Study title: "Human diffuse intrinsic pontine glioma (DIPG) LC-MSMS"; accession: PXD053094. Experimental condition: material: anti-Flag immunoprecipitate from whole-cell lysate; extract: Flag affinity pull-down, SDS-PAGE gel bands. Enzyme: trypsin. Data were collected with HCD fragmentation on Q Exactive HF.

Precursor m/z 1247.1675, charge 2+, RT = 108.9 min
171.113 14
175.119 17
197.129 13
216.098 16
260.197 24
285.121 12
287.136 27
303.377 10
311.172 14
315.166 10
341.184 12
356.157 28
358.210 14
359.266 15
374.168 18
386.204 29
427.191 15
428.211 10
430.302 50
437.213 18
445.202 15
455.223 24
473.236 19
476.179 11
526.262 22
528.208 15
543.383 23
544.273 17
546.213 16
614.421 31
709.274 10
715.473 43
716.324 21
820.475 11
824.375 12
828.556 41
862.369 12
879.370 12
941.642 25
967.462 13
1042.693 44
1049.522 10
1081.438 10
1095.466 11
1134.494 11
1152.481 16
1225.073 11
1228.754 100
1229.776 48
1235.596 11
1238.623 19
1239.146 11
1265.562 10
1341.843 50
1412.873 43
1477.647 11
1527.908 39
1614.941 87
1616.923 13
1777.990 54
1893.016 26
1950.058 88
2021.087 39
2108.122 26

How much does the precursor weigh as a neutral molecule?
The expression (m/z − 1.00728) × 2 evaluates to 2492.320 Da.

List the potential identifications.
{"AVSGASAGDYSDAIE(cam)TLLTAIAVIK": 0.90}

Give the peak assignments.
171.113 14 b2
175.119 17 none
197.129 13 none
216.098 16 SGA internal
260.197 24 y2
285.121 12 none
287.136 27 GASA internal
303.377 10 none
311.172 14 none
315.166 10 b4
341.184 12 none
356.157 28 none
358.210 14 a5
359.266 15 y3
374.168 18 none
386.204 29 b5
427.191 15 none
428.211 10 none
430.302 50 y4
437.213 18 none
445.202 15 none
455.223 24 b6-H2O
473.236 19 b6
476.179 11 none
526.262 22 b7-H2O
528.208 15 none
543.383 23 y5
544.273 17 b7
546.213 16 none
614.421 31 y6
709.274 10 none
715.473 43 y7
716.324 21 b9
820.475 11 none
824.375 12 none
828.556 41 y8
862.369 12 none
879.370 12 none
941.642 25 y9
967.462 13 none
1042.693 44 y10
1049.522 10 none
1081.438 10 b12
1095.466 11 none
1134.494 11 none
1152.481 16 b13
1225.073 11 none
1228.754 100 y11
1229.776 48 none
1235.596 11 none
1238.623 19 none
1239.146 11 none
1265.562 10 b14
1341.843 50 y12
1412.873 43 y13
1477.647 11 none
1527.908 39 y14
1614.941 87 y15
1616.923 13 none
1777.990 54 y16
1893.016 26 y17
1950.058 88 y18
2021.087 39 y19
2108.122 26 y20

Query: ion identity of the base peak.
m/z 1228.754 is y11: the last 11 residues (ETLLTAIAVIK), charge 1+.

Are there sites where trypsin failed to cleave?
None.